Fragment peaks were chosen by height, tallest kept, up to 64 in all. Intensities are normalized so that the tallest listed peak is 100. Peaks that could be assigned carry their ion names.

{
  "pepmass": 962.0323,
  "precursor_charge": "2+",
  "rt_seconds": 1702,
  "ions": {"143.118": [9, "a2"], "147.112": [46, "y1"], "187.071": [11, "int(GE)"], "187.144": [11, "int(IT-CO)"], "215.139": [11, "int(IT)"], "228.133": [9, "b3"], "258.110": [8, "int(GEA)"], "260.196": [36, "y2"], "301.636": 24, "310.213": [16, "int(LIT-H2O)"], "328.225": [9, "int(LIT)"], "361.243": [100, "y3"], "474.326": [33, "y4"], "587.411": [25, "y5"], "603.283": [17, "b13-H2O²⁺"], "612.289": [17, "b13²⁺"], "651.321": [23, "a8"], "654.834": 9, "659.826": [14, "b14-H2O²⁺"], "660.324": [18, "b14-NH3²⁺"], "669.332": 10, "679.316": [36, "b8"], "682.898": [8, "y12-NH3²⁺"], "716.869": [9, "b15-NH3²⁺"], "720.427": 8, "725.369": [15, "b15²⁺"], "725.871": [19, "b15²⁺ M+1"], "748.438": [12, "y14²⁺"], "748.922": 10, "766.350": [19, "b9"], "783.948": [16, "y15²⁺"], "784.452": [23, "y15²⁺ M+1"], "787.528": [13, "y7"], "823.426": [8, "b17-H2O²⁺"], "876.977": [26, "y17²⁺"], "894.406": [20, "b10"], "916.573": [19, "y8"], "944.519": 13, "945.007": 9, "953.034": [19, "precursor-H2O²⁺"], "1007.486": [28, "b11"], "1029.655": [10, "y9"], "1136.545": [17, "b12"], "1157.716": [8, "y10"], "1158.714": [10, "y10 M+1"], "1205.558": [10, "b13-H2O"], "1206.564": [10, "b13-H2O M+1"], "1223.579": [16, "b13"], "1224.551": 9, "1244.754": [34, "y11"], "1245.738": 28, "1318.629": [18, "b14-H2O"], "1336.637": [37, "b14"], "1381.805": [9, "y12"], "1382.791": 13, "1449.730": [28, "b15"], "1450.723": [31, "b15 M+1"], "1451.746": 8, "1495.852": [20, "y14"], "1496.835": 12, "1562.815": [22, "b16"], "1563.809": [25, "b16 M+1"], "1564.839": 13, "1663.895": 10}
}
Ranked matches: {"GLGEAGGHSQIESILITIK": "99%"}
Modified residues: none | Theoretical neutral mass: 1922.0473 Da | Share of listed intensity explained: 85% | Precursor neutral mass: 1922.050 Da

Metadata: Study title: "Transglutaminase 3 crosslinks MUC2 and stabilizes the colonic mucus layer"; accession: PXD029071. Sample origin: Mus musculus. Colonic mucus scraped, reduced, separated by composite agarose-PAGE, Alcian Blue stained; MUC2 bands excised, reduced/alkylated, in-gel digested with trypsin then AspN, C18 stage-tip desalted; LC-MS/MS on Q Exactive HF. Sample conditions: strain: C57BL/6N; material: colonic mucus, MUC2 gel band; genotype: wild type. The protein sample was treated with trypsin for digestion. Spectra from Q Exactive HF, fragmentation method HCD.